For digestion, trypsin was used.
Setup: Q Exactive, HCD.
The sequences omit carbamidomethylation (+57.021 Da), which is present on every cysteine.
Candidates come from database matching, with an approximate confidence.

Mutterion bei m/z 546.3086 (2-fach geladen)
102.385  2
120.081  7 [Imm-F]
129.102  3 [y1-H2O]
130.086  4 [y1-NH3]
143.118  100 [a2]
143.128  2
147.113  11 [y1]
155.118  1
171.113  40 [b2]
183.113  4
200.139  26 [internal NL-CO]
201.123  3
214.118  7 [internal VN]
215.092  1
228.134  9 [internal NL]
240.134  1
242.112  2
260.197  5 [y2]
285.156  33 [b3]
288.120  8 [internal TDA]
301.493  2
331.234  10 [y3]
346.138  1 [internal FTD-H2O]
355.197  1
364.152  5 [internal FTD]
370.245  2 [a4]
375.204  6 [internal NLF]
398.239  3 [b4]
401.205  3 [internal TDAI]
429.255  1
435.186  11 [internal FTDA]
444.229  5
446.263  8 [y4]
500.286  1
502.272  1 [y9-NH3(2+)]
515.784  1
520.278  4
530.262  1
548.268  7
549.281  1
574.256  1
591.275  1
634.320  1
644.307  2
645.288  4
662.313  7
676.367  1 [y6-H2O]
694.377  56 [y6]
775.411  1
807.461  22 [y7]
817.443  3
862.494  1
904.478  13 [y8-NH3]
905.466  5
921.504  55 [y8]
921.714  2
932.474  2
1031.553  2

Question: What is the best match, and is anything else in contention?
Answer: {"AVNLFTDAIK": "99%"}

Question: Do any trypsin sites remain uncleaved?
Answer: The peptide contains none.

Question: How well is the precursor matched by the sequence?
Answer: Since the calculated m/z is 546.3084, the error works out to +0.4 ppm.

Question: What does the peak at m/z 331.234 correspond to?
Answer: m/z 331.234 is due to y3, that is, the last 3 residues (AIK), charge 1+.